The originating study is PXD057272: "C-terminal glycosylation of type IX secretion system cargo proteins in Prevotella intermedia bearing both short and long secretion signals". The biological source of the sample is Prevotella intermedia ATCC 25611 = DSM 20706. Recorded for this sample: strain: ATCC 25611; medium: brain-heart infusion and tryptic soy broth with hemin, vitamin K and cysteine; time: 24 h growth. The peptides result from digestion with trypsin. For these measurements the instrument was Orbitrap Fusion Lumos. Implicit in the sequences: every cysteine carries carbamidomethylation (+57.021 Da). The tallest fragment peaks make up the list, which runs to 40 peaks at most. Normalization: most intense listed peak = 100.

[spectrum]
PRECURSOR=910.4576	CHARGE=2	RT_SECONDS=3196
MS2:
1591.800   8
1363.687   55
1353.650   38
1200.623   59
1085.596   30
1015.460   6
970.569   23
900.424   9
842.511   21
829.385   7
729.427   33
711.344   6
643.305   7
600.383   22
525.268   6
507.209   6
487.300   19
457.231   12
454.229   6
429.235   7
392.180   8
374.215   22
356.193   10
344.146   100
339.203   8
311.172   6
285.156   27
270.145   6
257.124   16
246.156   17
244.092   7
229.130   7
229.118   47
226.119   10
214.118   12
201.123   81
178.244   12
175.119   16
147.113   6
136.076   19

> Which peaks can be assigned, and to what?
136.076 = immonium Y, 175.119 = y1, 201.123 = a2, 229.118 = b2, 229.130 = y2-NH3, 244.092 = DQ internal, 246.156 = y2, 344.146 = b3, 374.215 = y3, 392.180 = DLY internal, 429.235 = a4, 457.231 = b4, 487.300 = y4, 507.209 = DLYD internal, 600.383 = y5, 729.427 = y6, 842.511 = y7, 970.569 = y8, 1085.596 = y9, 1200.623 = y10, 1363.687 = y11, 1591.800 = y13

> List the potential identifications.
DIDLYDDQIELLQAR (confidence 99%)

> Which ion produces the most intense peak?
It is b3 at m/z 344.146: the first 3 residues (DID), charge 1+.